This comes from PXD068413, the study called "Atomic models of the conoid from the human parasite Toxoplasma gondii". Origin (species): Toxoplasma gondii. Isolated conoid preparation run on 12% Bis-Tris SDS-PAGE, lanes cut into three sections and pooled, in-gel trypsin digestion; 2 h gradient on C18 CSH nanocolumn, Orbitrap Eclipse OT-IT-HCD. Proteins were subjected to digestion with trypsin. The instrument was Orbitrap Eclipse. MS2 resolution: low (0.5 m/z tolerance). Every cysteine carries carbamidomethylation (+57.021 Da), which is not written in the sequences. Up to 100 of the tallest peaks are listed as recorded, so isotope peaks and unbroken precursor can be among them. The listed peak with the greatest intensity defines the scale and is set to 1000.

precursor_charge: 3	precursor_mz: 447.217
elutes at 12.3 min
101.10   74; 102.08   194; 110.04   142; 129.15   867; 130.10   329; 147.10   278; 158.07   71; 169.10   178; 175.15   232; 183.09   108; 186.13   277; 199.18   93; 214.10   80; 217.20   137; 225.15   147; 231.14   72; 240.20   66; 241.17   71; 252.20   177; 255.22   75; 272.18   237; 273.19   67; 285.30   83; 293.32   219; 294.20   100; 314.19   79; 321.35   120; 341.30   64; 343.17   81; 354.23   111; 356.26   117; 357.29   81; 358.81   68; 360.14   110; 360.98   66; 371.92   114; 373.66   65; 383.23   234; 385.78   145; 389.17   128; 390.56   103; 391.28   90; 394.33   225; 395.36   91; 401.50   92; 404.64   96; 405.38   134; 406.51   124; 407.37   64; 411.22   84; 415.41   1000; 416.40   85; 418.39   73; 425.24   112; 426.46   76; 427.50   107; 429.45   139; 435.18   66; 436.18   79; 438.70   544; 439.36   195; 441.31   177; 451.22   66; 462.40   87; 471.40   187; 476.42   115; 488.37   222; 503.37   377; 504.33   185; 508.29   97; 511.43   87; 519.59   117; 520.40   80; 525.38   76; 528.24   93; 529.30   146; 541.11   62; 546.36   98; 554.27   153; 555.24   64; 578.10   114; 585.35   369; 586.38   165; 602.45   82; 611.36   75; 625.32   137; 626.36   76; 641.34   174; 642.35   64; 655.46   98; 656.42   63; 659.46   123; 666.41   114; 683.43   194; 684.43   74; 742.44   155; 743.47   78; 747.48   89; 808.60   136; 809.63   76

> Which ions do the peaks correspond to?
175.15 is y1 +R | 389.17 is y3 +VD | 641.34 is y5 +HD | 742.44 is y6 +T | 371.92 is y6²⁺ | 471.40 is y8²⁺ +AQ | 528.24 is y9²⁺ +N | 578.10 is y10²⁺ +V | 186.13 is b2 +GQ | 476.42 is b9²⁺ | 272.18 is y2-H2O | 169.10 is b2-NH3 | 341.30 is b7-H2O²⁺ | 110.04 is H immonium | 642.35 is y5 M+1 | 743.47 is y6 M+1

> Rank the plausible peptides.
GQVNAQTHDVDR (confidence 99%)

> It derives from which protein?
Transmembrane protein (TGME49_311840, S8ERP5), residues 137 to 148.

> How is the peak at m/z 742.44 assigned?
That peak, m/z 742.44, is y6: the last 6 residues (THDVDR), charge 1+.

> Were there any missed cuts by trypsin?
Zero missed sites.